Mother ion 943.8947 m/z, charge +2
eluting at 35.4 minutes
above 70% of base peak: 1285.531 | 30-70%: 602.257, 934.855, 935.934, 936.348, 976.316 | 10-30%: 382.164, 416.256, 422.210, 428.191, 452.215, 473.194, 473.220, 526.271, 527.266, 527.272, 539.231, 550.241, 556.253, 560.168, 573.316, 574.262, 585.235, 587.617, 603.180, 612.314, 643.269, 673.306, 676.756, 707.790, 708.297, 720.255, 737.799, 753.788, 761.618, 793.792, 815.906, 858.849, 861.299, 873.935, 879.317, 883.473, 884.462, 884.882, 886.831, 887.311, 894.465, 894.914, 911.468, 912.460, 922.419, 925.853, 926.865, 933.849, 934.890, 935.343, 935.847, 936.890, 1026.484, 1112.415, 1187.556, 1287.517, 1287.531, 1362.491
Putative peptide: GIGMNEPLVDC[+57.0215]EGY[+79.9663]PR [0.90]
Precursor error: +0.5 ppm; Backbone bonds with an ion: 5 of 15; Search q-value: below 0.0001; Protein match: 26S proteasome non-ATPase regulatory subunit 9 (PSMD9, O00233); Protein positions: 49-64; Order not shown by the fragments: G1-I2, G3-N5, P7-V9, C11-R16
Assigned peaks: {"473.220": "b5", "585.235": "b6-NH3", "602.257": "b6", "643.269": "y10(2+)", "707.790": "y11(2+)", "708.297": "y11(2+) 13C", "858.849": "y14(2+)", "861.299": "y6", "883.473": "a9", "894.914": "precursor-H3PO4(2+)", "911.468": "b9", "934.890": "precursor-H2O(2+)", "976.316": "y7", "1026.484": "b10", "1285.531": "y10"}

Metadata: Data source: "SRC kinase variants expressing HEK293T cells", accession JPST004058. The sample comes from Homo sapiens. Experimental condition: strain: HEK293T; material: cell lysate; extract: TiO2 phosphopeptide enrichment. Cleaved with trypsin.